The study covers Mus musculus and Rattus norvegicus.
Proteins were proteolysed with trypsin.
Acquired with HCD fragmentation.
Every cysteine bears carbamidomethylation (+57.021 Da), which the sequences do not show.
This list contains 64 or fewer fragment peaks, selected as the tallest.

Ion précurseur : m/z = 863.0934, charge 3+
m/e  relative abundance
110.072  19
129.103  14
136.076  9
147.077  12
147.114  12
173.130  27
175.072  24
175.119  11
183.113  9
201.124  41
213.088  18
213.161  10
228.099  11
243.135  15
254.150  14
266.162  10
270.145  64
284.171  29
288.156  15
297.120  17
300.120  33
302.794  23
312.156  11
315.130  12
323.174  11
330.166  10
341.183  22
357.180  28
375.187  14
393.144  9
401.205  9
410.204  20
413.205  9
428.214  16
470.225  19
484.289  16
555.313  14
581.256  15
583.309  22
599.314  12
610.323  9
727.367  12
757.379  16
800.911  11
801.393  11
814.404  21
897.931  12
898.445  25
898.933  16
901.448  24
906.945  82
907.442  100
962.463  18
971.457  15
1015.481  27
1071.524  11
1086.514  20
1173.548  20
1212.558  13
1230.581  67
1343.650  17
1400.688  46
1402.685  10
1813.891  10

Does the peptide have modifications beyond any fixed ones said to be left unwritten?
No reportable modification.

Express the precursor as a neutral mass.
Mass (neutral) 2586.258 Da, computed as (m/z − 1.00728) × 3.

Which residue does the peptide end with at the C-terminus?
Lysine [K].

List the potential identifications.
  SSLSASLEPDSLGLGSANSSQDSLHK | 99%

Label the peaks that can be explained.
907.442 = y18++ isotope, 906.945 = y18++, 1230.581 = y12+, 270.145 = b3-H2O+, 1400.688 = y14+, 201.124 = internal SL, 300.120 = internal PDS, 284.171 = y2+, 357.180 = b4-H2O+, 173.130 = internal SL-CO, 1015.481 = y9+, 901.448 = y8+, 175.072 = b2+, 583.309 = internal PDSLGL, 814.404 = y7+, 1086.514 = y10+, 1173.548 = y11+, 470.225 = internal PDSLG, 110.072 = imm(H), 213.088 = internal PD, 962.463 = y19-H2O++, 1343.650 = y13+, 484.289 = y4+, 428.214 = b5-H2O+, 757.379 = y15++, 288.156 = b3+, 971.457 = y19++, 243.135 = internal LE, 129.103 = y1-H2O+, 375.187 = b4+, 1212.558 = y12-H2O+, 897.931 = y18-H2O++, 599.314 = y5+, 147.077 = a2+, 727.367 = y6+, 147.114 = y1+, 312.156 = internal SLE-H2O, 1071.524 = y21++, 800.911 = y16++, 266.162 = y2-H2O+, 330.166 = internal SLE, 183.113 = internal SL-H2O, 413.205 = internal PDSL, 401.205 = internal ASLE

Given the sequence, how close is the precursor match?
Calculated m/z 863.0876 implies an error of +6.7 ppm.

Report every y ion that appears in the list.
y1, y2, y4, y5, y6, y7, y8, y9, y10, y11, y12, y13, y14, y15, y16, y18, y19 and y21.